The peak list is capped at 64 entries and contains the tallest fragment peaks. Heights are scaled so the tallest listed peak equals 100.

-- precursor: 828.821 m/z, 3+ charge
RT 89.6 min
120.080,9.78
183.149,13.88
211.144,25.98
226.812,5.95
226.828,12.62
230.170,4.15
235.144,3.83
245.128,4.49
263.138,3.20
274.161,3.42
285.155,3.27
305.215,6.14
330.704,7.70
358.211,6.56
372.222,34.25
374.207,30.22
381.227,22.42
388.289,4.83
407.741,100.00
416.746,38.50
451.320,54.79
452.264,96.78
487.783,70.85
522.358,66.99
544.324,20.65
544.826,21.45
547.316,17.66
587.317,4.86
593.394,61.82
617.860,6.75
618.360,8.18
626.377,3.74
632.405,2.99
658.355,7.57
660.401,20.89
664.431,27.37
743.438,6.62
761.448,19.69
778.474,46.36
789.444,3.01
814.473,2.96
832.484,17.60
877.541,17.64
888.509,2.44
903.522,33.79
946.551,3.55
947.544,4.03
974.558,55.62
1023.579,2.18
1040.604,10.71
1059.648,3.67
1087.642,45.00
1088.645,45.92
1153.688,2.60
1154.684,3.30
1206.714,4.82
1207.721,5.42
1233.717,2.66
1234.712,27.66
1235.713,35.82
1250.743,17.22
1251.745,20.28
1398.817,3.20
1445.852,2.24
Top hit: [TMTpro]-NQLTAAALFPLYVNAAAK[TMTpro]
Estimated confidence: 99%
Molecular formula: C103[13C]14H188N24[15N]4O30 | Matched intensity: 64% | Bonds covered: 16 of 17 | Observed mass: 2483.441 Da | Order not shown by the fragments: N1-Q2
Interpreted peaks:
120.080	immonium F
183.149	internal-PL-CO
211.144	internal-PL
235.144	internal-YV-CO
245.128	internal-FP
263.138	internal-YV
285.155	internal-VNA
305.215	cleaved tag
358.211	internal-LFP
374.207	internal-PLY
381.227	y5-NH3++
451.320	y1+
522.358	y2+
547.316	b2+
587.317	internal-PLYVN
593.394	y3+
632.405	a3+
658.355	internal-PLYVNA
660.401	b3+
664.431	y4+
743.438	b4-H2O+
761.448	b4+
778.474	y5+
814.473	b5-H2O+
832.484	b5+
877.541	y6+
903.522	b6+
974.558	b7+
1023.579	y7-NH3+
1040.604	y7+
1059.648	a8+
1087.642	b8+
1088.645	b8+ 13C
1153.688	y8+
1154.684	y8+ 13C
1206.714	a9+
1207.721	a9+ 13C
1233.717	y9-NH3+
1234.712	b9+
1235.713	b9+ 13C
1250.743	y9+
1251.745	y9+ 13C

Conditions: The proteins had been digested by trypsin. The instrument used was Orbitrap Fusion Lumos.